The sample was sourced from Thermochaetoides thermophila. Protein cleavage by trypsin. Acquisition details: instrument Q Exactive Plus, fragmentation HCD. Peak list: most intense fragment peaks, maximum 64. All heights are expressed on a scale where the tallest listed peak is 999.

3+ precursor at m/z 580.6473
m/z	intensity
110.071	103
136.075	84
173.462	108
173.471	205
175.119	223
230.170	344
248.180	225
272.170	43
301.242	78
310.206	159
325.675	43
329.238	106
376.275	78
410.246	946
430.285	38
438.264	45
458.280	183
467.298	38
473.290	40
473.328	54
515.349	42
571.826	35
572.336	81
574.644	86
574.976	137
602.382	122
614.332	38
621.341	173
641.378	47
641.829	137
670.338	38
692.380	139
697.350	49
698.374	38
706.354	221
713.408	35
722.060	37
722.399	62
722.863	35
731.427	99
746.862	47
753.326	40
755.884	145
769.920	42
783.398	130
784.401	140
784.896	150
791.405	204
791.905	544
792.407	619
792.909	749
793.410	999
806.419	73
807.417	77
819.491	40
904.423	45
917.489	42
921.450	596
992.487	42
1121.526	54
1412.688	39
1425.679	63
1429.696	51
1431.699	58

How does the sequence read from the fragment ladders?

For the precursor at m/z 580.6473 in charge state 3+, the neutral mass is 1738.920 Da.

b series read N-terminus first; origin at a proton (1.007):
b1 329.238: +328.231 = V with the terminal +229.16
b2 458.280: +129.042 = E
b3 621.341: +163.061 = Y
b4 692.380: +71.039 = A
b5 806.419: +114.039 = N
b6 921.450: +115.031 = D
b7 992.487: +71.037 = A
b8 1121.526: +129.039 = E
From the last b ion up to MH+ less water: 600.39 = unidentified residues

Together the steps give [TMT6plex]-VEYANDAE(600.39 Da), with each open stretch written as its mass.

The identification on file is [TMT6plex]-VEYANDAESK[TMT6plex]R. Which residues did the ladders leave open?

Gap 600.39 -> SK[TMT6plex]R (600.391)
Its calculated mass is 1738.926 Da, and the precursor gives 1738.920.

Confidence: 99%
Fragment assignments: immonium Y at 136.08, y1 at 175.12, cleaved tag at 230.17, a1 at 301.24, y3^2+ at 310.21, b1 at 329.24, y5^2+ at 410.25, a2 at 430.29, b2 at 458.28, y2-17 at 515.35, precursor-18^3+ at 574.64, precursor-17^3+ at 574.98, y3-17 at 602.38, b3 at 621.34, y9^2+ at 641.83, b4 at 692.38, y10-18^2+ at 697.35, y10^2+ at 706.35, y4-17 at 731.43, b5 at 806.42, y5 at 819.49, b6-17 at 904.42, y6-17 at 917.49, b6 at 921.45, b7 at 992.49, b8 at 1121.53